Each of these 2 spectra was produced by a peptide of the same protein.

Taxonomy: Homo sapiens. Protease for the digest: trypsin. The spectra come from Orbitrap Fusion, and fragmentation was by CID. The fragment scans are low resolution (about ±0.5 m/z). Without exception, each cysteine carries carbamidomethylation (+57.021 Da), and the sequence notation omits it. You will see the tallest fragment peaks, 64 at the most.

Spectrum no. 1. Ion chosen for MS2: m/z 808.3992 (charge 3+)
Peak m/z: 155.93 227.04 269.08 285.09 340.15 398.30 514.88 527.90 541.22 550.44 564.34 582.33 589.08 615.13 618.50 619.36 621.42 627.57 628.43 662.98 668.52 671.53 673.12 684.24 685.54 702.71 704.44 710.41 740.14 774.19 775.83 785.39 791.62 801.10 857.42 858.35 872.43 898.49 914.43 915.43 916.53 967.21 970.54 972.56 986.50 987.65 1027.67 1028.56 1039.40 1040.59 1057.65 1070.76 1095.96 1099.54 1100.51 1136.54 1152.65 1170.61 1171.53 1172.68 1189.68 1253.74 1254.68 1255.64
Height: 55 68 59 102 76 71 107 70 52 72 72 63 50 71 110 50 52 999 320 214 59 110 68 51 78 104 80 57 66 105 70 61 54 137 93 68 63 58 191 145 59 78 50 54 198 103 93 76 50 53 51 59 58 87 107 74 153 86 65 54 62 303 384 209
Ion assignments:
y2 +LH	269.08
y3 +A	340.15
y5 +EI	582.33
y6 +Q	710.41
y7 +M(ox)	857.42
y8 +G	914.43
y9 +I	1027.67
y11 +PE	1253.74
y11++	627.57
y12++ +A	662.98
b3 +GIN	285.09
b4 +L	398.30
b9	872.43
b10 +N	986.50
b11 +L	1099.54
b11++	550.44
b12 +A	1170.61
y5-H2O	564.34
y11-H2O++	618.50
b12-H2O	1152.65
b10 M+1	987.65
y9 M+1	1028.56
b12 M+1	1171.53
Peptide: GINLSSGDQNLAPEIGM(ox)QEIALH (confidence 99%)

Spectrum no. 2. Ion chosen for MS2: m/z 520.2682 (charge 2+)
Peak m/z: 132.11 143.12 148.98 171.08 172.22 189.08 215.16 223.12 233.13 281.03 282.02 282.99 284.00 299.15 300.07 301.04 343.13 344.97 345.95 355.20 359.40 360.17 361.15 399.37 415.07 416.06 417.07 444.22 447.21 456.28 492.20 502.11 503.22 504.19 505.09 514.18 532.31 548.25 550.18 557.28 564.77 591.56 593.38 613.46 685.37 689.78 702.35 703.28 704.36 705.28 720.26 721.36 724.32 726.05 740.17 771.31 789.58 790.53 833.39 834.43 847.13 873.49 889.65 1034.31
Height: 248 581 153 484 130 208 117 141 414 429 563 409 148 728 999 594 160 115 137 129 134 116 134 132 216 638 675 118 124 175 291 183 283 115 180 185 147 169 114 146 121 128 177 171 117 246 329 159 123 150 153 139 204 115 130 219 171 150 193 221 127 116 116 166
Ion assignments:
y1 +L	132.11
y2 +T	233.13
y5 +TAS	492.20
y6 +T	593.38
b2 +GI	171.08
b3 +E	300.07
b4 +F	447.21
b5 +T	548.25
b7 +TA	720.26
y2-H2O	215.16
b3-H2O	282.02
b7-H2O	702.35
a2	143.12
b7-H2O M+1	703.28
Peptide: GIEFTTASTL (confidence 99%)

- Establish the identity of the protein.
  Protein SON (SON, P18583).